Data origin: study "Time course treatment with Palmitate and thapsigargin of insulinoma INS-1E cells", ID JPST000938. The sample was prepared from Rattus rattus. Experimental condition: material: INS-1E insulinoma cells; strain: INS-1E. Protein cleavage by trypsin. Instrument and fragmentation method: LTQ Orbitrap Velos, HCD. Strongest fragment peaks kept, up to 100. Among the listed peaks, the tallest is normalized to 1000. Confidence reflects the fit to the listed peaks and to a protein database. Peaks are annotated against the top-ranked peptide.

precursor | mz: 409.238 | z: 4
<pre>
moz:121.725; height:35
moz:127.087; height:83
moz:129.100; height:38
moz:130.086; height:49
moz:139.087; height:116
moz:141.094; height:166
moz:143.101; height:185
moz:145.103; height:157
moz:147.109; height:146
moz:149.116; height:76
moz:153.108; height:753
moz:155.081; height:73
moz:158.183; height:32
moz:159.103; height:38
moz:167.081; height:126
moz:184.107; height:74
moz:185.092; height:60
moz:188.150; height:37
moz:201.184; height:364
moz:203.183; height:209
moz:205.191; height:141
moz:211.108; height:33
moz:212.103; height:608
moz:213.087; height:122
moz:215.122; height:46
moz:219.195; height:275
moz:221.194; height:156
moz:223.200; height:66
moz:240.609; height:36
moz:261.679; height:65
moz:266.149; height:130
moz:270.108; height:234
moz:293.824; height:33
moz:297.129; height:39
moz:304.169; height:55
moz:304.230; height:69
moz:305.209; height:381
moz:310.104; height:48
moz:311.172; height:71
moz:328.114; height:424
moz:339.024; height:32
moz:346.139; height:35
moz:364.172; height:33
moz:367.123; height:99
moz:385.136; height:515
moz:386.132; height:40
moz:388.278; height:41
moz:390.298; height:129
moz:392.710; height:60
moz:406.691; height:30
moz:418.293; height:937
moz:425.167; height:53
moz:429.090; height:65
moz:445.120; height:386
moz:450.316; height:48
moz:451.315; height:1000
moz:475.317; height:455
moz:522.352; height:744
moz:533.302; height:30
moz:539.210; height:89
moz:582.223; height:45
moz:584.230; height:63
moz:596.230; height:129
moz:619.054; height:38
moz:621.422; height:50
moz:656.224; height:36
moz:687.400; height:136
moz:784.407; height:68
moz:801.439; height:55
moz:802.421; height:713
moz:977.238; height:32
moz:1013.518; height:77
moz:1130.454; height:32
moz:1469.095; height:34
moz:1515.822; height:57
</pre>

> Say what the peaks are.
451.315: y1, 522.352: y2, 261.679: y2(2+), 621.422: y3, 418.293: b1, 475.317: b2, 687.400: b4, 802.421: b5, 1013.518: b7, 784.407: b5-H2O, 390.298: a1, 270.108: int(GPD), 311.172: int(PNV), 328.114: int(PDD), 385.136: int(GPDD), 425.167: int(PDDP), 539.210: int(PDDPN), 305.209: intact tag, 386.132: int(GPDD)+i

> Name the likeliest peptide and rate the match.
[iTRAQ8plex]-LGPDDPNVAK[iTRAQ8plex]
How sure: 99%

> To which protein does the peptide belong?
Kinesin light chain 1 (Klc1, P37285, Rattus norvegicus), residues 373 to 382; number of other genes with the same peptide: 2.

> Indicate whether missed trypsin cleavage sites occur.
There are none.